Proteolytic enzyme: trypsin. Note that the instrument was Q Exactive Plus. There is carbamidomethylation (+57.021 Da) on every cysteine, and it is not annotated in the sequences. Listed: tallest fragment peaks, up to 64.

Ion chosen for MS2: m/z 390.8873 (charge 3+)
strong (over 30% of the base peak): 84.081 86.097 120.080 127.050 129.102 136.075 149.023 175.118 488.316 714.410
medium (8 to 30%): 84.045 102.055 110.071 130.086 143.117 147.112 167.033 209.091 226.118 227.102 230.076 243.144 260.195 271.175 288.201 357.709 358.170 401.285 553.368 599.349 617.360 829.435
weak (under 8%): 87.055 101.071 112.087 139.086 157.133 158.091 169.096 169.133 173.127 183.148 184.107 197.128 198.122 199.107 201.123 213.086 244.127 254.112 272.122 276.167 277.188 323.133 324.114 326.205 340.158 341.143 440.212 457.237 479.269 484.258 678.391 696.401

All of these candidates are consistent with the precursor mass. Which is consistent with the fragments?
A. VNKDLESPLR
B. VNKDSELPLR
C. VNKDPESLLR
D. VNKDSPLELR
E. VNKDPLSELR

The answer is VNKDPESLLR, option C. Tally of matched b and y ions: 7 for A, 7 for B, 10 for C, 7 for D and 8 for E.

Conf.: 99%
Marked peaks: 175.118 = y1 +R; 288.201 = y2 +L; 401.285 = y3 +L; 488.316 = y4 +S; 617.360 = y5 +E; 714.410 = y6 +P; 357.709 = y6 2+; 829.435 = y7 +D; 479.269 = y8 2+ +K; 457.237 = b4; 158.091 = y1-NH3; 271.175 = y2-NH3; 599.349 = y5-H2O; 696.401 = y6-H2O; 440.212 = b4-NH3; 358.170 = internal NKD; 84.045 = imm(E-H2O); 84.081 = imm(K-NH3); 86.097 = imm(L/I); 87.055 = imm(N); 102.055 = imm(E); 112.087 = imm(R-NH3)